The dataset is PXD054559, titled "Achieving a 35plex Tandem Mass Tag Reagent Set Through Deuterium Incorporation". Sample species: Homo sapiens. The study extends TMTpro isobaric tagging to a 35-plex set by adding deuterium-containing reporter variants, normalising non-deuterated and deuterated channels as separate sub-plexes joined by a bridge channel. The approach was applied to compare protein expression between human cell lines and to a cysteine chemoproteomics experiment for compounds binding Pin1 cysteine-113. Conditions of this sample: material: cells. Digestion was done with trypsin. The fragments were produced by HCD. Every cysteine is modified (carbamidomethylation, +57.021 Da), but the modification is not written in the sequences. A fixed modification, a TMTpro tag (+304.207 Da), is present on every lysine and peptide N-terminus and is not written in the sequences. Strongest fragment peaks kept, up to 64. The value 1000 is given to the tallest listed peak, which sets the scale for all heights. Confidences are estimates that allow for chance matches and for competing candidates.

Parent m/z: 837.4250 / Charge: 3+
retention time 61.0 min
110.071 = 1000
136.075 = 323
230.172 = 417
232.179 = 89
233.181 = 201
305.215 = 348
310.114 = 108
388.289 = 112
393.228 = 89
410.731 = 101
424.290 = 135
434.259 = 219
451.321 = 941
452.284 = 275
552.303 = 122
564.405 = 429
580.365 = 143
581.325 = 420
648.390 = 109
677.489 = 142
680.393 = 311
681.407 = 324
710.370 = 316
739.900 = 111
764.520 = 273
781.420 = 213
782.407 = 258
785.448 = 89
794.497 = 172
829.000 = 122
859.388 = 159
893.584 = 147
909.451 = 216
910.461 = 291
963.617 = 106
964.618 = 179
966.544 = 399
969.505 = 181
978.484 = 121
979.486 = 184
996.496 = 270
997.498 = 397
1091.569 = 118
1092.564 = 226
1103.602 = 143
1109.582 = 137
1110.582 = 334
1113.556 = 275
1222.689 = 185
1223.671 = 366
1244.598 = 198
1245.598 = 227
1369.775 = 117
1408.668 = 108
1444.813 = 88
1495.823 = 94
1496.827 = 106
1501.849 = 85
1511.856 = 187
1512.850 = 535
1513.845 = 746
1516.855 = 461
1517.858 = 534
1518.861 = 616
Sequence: EFVTGMSGMYHGDLTEK (prob. 0.99)
Formula: C98[13C]14H174N22[15N]4O34S2
Calculated mass: 2509.2478 Da
Precursor error: +2.1 ppm
Explained intensity: 36%
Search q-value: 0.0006
Protein: TBC1 domain family member 9B (TBC1D9B, Q66K14)
Protein positions: 903-919
Organism: Homo sapiens
Order taken from the database: T4-M6, S7-G8, G12-D13
Explained peaks:
immonium H 110.071
immonium Y 136.075
tag ion 305.215
int(HGD) 310.114
b1 434.259
y1 451.321
y7++ 552.303
y2 580.365
b2 581.325
b3 680.393
y3 681.407
y4 794.497
y6 966.544
b6 969.505
y7 1103.602
b8 1113.556
b9 1244.598
b9 13C 1245.598